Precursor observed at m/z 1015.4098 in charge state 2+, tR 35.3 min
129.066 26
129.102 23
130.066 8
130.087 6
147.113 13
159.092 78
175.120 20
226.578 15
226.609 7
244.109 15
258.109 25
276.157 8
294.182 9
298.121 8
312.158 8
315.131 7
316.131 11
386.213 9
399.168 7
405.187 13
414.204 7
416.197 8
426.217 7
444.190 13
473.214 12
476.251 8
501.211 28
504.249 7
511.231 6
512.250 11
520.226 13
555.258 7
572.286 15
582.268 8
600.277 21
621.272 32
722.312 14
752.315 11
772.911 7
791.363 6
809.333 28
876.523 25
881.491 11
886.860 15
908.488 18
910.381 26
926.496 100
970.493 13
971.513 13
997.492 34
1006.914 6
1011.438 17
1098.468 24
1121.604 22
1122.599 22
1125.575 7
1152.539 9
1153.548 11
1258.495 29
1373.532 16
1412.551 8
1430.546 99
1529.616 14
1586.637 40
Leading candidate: GAEWGVGDC[Carbamidomethyl]STTGMTDEEK
Confidence: 0.99
Lower-ranked matches: none in contention
Mods: carbamidomethylation on C9; Backbone bonds with an ion: 16 of 18; Observed mass: 2028.805 Da; Order not fixed by the main ion series: G1-A2, D16-E17
Assignments:
ion	m/z
y1 +K	147.113
y2 +E	276.157
y4 +DE	520.226
y5 +T	621.272
y6 +M	752.315
y7 +G	809.333
y8 +T	910.381
y9 +T	1011.438
y10 +S	1098.468
y11 +C[Carbamidomethyl]	1258.495
y12 +D	1373.532
y13 +G	1430.546
y14 +V	1529.616
y15 +G	1586.637
y16^2 +W	886.860
b2 +GA	129.066
b3 +E	258.109
b4 +W	444.190
b5 +G	501.211
b6 +V	600.277
y1-H2O	129.102
y1-NH3	130.087
b6-H2O	582.268
a4	416.197
a5	473.214
a6	572.286
internal WG	244.109
internal EW-H2O	298.121
internal EW	316.131
imm(W)	159.092

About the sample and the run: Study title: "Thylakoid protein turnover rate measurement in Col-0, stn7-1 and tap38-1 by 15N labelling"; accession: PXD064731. Sample from Arabidopsis thaliana. Thylakoid proteins reduced (TCEP), alkylated (iodoacetamide), trypsin in-solution digest, C18 desalting; nano-LC (Ultimate 3000, PepMap C18) on Orbitrap Exploris 240 with a long acetonitrile gradient; 15N metabolic labelling for turnover. Conditions of this sample: strain: Col-0; genotype: wild type; treatment: 15N metabolic labelling. Proteins were cut into peptides with trypsin. Measured on Orbitrap Exploris 240 (HCD).